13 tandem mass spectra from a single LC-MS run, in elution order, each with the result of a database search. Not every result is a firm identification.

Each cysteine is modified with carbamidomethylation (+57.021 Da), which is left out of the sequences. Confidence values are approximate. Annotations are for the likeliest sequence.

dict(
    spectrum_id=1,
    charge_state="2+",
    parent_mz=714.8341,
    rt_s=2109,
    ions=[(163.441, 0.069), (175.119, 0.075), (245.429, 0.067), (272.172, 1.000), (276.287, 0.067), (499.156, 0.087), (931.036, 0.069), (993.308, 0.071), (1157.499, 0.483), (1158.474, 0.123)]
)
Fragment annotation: 175.119 (y(1)), 272.172 (y(2)), 1157.499 (b(9))
Best hit: TFHNEEQRDPR
Probability: 0.60
Alternative assignments: something unlisted, probability 0.40

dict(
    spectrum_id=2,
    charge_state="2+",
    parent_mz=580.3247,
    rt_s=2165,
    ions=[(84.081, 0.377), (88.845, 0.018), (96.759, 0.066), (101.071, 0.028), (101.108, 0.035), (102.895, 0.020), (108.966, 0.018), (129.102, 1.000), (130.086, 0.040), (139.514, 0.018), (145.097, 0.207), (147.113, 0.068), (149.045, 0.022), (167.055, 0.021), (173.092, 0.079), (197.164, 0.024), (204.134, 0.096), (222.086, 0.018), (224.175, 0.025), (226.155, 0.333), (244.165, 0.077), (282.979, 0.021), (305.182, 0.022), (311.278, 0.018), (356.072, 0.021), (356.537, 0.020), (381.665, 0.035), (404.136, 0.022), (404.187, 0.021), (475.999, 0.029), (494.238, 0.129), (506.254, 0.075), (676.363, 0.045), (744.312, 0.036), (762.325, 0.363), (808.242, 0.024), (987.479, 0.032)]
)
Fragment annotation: 147.113 (y(1)), 204.134 (y(2)), 305.182 (y(3)), 506.254 (y(5)), 676.363 (y(7)), 129.102 (y(1)-18), 130.086 (y(1)-17), 224.175 (b(2)-18), 101.108 (a(1)), 84.081 (Imm-K-17), 101.071 (Imm-Q)
Best hit: KLNQAVSNTGK
Probability: 0.90
Molecular formula: C48H86N16O17

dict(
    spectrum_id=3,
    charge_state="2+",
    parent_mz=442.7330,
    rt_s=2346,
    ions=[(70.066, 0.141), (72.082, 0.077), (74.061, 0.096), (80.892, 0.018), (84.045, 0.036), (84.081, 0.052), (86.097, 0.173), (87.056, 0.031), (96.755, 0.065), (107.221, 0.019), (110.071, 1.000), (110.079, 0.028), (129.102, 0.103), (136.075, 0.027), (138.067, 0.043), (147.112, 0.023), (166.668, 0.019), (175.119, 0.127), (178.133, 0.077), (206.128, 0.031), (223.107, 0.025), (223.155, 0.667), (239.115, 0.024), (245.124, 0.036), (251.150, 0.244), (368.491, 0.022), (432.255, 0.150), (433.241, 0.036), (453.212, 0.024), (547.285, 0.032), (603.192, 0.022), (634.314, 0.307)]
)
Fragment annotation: 175.119 (y(1)), 432.255 (y(4)), 547.285 (y(5)), 634.314 (y(6)), 251.150 (b(2)), 453.212 (b(4)), 245.124 (y(2)-17), 223.155 (a(2)), 72.082 (Imm-V), 86.097 (Imm-L/I), 110.071 (Imm-H)
Best hit: HISDAVSR
Probability: 0.98
Molecular formula: C36H61N13O13

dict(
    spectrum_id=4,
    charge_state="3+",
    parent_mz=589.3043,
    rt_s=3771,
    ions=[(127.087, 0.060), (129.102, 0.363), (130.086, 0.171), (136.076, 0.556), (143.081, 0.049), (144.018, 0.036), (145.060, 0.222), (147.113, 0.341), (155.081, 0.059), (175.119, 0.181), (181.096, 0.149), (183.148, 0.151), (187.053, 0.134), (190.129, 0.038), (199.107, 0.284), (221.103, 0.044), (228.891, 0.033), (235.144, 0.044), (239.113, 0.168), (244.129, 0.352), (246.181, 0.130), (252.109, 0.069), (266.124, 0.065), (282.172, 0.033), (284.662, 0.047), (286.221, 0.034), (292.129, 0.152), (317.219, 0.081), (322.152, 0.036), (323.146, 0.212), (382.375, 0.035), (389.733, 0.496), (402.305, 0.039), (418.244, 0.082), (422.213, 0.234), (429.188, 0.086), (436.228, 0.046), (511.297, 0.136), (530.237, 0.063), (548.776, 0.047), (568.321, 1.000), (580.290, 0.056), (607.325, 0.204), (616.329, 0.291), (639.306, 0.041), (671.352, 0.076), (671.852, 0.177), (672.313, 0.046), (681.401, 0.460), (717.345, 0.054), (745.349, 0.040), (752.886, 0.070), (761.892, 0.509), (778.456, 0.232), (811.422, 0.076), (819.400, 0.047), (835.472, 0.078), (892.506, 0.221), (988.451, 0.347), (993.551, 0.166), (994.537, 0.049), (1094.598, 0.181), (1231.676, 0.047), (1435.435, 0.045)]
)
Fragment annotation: 147.113 (y(1)), 246.181 (y(2)), 317.219 (y(3)), 511.297 (y(5)), 568.321 (y(6)), 284.662 (y(6)(2+)), 681.401 (y(7)), 778.456 (y(8)), 389.733 (y(8)(2+)), 835.472 (y(9)), 418.244 (y(9)(2+)), 892.506 (y(10)), 993.551 (y(11)), 1094.598 (y(12)), 616.329 (y(13)(2+)), 761.892 (y(15)(2+)), 811.422 (y(16)(2+)), 145.060 (b(2)), 244.129 (b(3)), 672.313 (b(6)), 988.451 (b(10)), 129.102 (y(1)-18), 130.086 (y(1)-17), 607.325 (y(13)-18(2+)), 671.352 (y(14)-18(2+)), 671.852 (y(14)-17(2+)), 752.886 (y(15)-18(2+)), 429.188 (b(8)-17(2+)), 127.087 (int(GP-28)), 155.081 (int(GP)), 221.103 (int(HT-18)), 239.113 (int(HT)), 252.109 (int(GGH)), 266.124 (int(QH)), 292.129 (int(YQ)), 323.146 (int(GGHA)), 530.237 (int(YQHT)), 136.076 (Imm-Y)
Best hit: SGVYQHTTGGPLGGHAVK
Probability: 0.99
Molecular formula: C77H120N24O24

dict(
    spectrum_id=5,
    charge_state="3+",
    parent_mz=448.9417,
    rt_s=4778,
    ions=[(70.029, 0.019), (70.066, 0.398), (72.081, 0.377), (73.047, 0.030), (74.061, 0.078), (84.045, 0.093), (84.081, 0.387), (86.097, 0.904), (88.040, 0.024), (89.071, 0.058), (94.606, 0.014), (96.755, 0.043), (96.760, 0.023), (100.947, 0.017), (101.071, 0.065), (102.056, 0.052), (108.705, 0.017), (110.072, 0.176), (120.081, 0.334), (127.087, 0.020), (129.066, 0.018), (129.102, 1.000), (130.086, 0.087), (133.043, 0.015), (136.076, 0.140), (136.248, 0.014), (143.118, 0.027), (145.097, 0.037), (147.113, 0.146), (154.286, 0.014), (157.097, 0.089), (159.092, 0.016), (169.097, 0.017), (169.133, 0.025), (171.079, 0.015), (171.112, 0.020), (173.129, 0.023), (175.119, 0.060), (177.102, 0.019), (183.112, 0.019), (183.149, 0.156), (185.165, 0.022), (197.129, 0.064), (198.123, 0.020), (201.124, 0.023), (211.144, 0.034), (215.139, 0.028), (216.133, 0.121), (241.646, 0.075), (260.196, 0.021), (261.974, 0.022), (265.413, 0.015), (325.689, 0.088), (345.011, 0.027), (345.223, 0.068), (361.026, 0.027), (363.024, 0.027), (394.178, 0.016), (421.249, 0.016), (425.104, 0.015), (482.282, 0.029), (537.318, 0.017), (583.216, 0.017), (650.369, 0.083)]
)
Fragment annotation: 175.119 (y(1)), 345.223 (y(3)), 482.282 (y(4)), 241.646 (y(4)(2+)), 650.369 (y(6)), 325.689 (y(6)(2+)), 157.097 (b(2)), 129.102 (a(2)), 143.118 (int(GI-28)), 169.097 (int(PA)), 171.112 (int(GI)), 173.129 (int(IS-28)), 183.112 (int(IS-18)), 183.149 (int(PI-28)), 198.123 (int(SK-18)), 201.124 (int(IS)), 211.144 (int(PI)), 216.133 (int(SK)), 70.066 (Imm-P), 72.081 (Imm-V), 84.081 (Imm-K-17), 86.097 (Imm-L/I), 110.072 (Imm-H)
Best hit: GVISKPIPAHGIR
Probability: 0.70
Alternative assignments: something unlisted, probability 0.30

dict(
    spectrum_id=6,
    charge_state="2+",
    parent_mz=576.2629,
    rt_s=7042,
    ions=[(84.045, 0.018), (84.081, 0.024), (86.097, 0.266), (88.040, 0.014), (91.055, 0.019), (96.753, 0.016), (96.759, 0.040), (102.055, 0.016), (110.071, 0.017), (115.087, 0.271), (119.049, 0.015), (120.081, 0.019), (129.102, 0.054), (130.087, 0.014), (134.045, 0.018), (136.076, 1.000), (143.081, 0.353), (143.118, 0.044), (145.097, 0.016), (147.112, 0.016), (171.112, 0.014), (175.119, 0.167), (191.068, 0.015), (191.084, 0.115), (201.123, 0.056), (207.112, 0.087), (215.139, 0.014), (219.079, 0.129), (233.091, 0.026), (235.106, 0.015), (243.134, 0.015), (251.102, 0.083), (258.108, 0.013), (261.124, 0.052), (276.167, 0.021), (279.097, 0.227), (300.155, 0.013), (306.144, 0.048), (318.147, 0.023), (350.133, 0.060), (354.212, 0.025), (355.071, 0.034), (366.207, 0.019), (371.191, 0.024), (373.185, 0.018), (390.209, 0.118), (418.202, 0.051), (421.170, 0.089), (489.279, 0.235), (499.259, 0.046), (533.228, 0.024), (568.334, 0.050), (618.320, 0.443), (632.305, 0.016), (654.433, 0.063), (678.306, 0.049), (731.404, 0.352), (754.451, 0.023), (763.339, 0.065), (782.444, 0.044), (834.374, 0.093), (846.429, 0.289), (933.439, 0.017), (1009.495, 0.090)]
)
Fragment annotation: 175.119 (y(1)), 418.202 (y(3)), 533.228 (y(4)), 632.305 (y(5)), 763.339 (y(6)), 834.374 (y(7)), 933.439 (y(8)), 219.079 (b(2)), 318.147 (b(3)), 191.084 (a(2)), 84.045 (Imm-Q-17), 88.040 (Imm-D)
Best hit: SMVAMVDQDR
Probability: 0.90
Molecular formula: C45H78N14O17S2
Probable co-eluting peptide: AAYDIEVNTR, 2+, precursor 576.29. Ions: 143.081 (b(2)), 276.167 (y(2)), 306.144 (b(3)), 390.209 (y(3)), 421.170 (b(4)), 489.279 (y(4)), 618.320 (y(5)), 731.404 (y(6)), 846.429 (y(7)), 1009.495 (y(8))

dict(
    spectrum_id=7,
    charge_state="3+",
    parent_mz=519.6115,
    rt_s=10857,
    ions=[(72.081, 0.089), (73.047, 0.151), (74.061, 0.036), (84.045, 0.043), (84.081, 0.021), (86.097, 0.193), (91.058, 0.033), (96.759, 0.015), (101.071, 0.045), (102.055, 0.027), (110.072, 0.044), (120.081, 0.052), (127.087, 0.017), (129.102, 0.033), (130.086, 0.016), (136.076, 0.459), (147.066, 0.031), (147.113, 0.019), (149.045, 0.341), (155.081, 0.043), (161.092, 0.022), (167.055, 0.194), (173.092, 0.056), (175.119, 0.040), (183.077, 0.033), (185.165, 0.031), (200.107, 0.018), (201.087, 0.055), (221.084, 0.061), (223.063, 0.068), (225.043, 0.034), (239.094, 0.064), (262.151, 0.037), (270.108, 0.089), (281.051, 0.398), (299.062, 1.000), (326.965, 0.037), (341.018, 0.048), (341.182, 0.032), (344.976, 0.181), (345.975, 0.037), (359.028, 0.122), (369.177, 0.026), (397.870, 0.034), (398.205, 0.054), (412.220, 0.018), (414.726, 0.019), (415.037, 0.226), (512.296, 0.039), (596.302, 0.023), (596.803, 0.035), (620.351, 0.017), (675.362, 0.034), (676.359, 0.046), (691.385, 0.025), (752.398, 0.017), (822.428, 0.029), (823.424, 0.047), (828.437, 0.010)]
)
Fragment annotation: 175.119 (y(1)), 620.351 (y(5)), 691.385 (y(6)), 828.437 (y(7)), 414.726 (y(7)(2+)), 676.359 (y(12)-17(2+)), 74.061 (a(1)), 161.092 (a(2)), 72.081 (Imm-V), 84.045 (Imm-E-18), 86.097 (Imm-L/I), 101.071 (Imm-Q), 102.055 (Imm-E), 110.072 (Imm-H), 120.081 (Imm-F)
Best hit: TSQAIVEHAFNALR
Probability: 0.90
Molecular formula: C68H109N21O21

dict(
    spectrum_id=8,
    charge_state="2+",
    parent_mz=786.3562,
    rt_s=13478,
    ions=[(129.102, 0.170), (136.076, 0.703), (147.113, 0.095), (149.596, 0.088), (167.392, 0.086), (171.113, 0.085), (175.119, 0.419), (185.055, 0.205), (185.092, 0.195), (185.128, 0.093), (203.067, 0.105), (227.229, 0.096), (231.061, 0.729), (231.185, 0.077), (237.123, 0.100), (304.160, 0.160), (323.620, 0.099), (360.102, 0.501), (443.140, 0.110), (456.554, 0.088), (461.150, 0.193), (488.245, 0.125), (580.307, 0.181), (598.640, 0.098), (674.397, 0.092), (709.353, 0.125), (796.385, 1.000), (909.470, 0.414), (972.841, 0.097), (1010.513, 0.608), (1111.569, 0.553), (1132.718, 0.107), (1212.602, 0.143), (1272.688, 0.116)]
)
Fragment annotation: 175.119 (y(1)), 304.160 (y(2)), 580.307 (y(4)), 709.353 (y(5)), 796.385 (y(6)), 909.470 (y(7)), 1010.513 (y(8)), 1111.569 (y(9)), 1212.602 (y(10)), 231.061 (b(2)), 360.102 (b(3)), 461.150 (b(4)), 443.140 (b(4)-18), 203.067 (a(2)), 136.076 (Imm-Y)
Best hit: DDETTTLSEYIER
Probability: 0.99
Molecular formula: C65H102N16O29

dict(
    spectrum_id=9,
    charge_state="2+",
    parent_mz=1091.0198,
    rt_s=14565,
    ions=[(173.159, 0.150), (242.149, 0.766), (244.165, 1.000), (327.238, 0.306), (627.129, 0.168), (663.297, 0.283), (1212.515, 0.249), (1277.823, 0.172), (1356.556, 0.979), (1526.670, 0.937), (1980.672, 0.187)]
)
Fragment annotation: 244.165 (y(2)), 663.297 (y(5)), 1212.515 (y(10)), 1356.556 (y(12)), 1526.670 (y(14)), 242.149 (b(3))
Best hit: IAGINSVGLGSDYDGVCCVPK
Probability: 0.90
Molecular formula: C92H149N25O32S2

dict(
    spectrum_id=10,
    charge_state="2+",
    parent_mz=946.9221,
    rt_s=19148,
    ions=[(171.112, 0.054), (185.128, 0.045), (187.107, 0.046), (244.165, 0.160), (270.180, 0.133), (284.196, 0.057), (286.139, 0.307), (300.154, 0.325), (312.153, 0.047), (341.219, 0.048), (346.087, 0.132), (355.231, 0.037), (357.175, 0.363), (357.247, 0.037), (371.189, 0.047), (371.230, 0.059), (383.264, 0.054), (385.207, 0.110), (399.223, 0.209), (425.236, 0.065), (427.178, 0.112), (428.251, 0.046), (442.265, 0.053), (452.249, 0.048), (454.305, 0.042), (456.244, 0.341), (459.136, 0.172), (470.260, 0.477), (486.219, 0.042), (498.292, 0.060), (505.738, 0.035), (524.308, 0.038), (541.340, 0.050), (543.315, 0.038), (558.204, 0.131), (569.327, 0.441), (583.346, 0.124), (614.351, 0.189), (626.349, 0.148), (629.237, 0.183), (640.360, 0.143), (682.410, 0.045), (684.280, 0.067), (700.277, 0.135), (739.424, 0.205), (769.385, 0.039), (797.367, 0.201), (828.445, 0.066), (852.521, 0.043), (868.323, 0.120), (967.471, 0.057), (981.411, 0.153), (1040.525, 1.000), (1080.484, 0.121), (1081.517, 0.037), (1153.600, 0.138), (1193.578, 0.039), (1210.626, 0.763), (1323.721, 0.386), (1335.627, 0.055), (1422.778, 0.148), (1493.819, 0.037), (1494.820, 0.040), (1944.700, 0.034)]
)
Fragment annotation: 868.323 (y(8)), 981.411 (y(9)), 1080.484 (y(10)), 1193.578 (y(11)), 1335.627 (y(13)), 459.136 (b(4)), 558.204 (b(5)), 629.237 (b(6)), 700.277 (b(7))
Best hit: (+42.01)-ADDDVAALVIDNGSGMCK
Probability: 0.90
Molecular formula: C76H125N21O31S2
Probable co-eluting peptide: IADVAVIGIPDVDAGELPK, 2+, precursor 946.52. Ions: 185.128 (b(2)), 244.165 (y(2)), 300.154 (b(3)), 357.247 (y(3)), 399.223 (b(4)), 470.260 (b(5)), 543.315 (y(5)), 569.327 (b(6)), 614.351 (y(6)), 682.410 (b(7)), 828.445 (y(8)), 852.521 (b(9)), 1040.525 (y(10)), 1210.626 (y(12)), 1323.721 (y(13)), 1422.778 (y(14)), 1493.819 (y(15))

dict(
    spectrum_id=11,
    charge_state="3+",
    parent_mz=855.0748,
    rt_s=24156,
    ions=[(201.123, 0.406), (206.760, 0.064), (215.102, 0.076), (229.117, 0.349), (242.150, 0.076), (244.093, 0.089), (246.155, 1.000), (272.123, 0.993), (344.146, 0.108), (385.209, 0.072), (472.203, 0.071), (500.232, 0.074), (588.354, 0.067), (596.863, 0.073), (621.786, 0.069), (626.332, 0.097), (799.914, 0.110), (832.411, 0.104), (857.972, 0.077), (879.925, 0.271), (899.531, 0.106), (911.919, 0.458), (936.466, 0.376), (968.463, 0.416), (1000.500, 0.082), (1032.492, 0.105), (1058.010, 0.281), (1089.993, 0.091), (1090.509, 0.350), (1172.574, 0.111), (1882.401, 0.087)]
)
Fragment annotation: 246.155 (y(2)), 899.531 (y(8)), 911.919 (y(15)(2+)), 968.463 (y(16)(2+)), 1032.492 (y(17)(2+)), 1089.993 (y(18)(2+)), 272.123 (b(3)), 385.209 (b(4)), 500.232 (b(5)), 879.925 (y(15)-64(2+)), 936.466 (y(16)-64(2+)), 1058.010 (y(18)-64(2+)), 201.123 (int(DL-28)), 215.102 (int(VD)), 229.117 (int(DL)), 242.150 (int(QL)), 244.093 (int(DQ)), 344.146 (int(DLD)), 472.203 (int(DLDQ))
Best hit: GVDLDQLCEM(+15.99)SREDLAQLLDAR
Probability: 0.90
Molecular formula: C104H175N31O40S2

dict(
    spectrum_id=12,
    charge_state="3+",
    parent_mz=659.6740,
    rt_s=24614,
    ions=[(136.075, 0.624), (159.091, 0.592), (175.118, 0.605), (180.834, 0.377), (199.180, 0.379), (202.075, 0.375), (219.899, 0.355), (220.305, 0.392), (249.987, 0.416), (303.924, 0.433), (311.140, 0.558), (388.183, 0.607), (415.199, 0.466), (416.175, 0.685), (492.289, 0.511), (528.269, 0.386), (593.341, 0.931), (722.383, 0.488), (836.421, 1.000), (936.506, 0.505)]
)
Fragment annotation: 175.118 (y(1)), 492.289 (y(4)), 593.341 (y(5)), 722.383 (y(6)), 836.421 (y(7)), 416.175 (b(4)), 388.183 (a(4)), 415.199 (int(LWD)), 159.091 (Imm-W)
Best hit: DSNVILWDVVNETGLFR
Probability: 0.90
Molecular formula: C89H137N23O28

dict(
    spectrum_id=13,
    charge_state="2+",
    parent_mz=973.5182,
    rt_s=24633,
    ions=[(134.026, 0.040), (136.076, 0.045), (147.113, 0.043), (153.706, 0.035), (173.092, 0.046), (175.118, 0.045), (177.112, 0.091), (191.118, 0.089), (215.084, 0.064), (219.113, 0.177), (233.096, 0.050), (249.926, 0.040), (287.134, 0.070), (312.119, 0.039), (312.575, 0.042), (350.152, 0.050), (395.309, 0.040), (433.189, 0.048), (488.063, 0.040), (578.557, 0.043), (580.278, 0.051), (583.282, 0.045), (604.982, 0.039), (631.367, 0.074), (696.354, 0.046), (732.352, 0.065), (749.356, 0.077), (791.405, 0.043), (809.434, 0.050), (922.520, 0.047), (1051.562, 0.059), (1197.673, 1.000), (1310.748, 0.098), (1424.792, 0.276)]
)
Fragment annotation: 147.113 (y(1)), 631.367 (y(5)), 1197.673 (y(10)), 1310.748 (y(11)), 1424.792 (y(12)), 219.113 (b(2)), 350.152 (b(3)), 749.356 (b(7)), 433.189 (b(4)-18), 191.118 (a(2)), 173.092 (int(TA)), 215.084 (int(MT-18)), 233.096 (int(MT)), 287.134 (int(TAN)), 696.354 (int(PNELIE))
Best hit: AFMTANLPNELIELLEK
Probability: 0.90
Molecular formula: C88H144N20O27S

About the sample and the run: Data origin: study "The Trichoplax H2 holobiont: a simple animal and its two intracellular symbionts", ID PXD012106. The sample material stems from Trichoplax sp. H2. Experimental condition: material: whole animals. Digestion enzyme: trypsin. The fragmentation method was HCD, and the measurements were made on Q Exactive.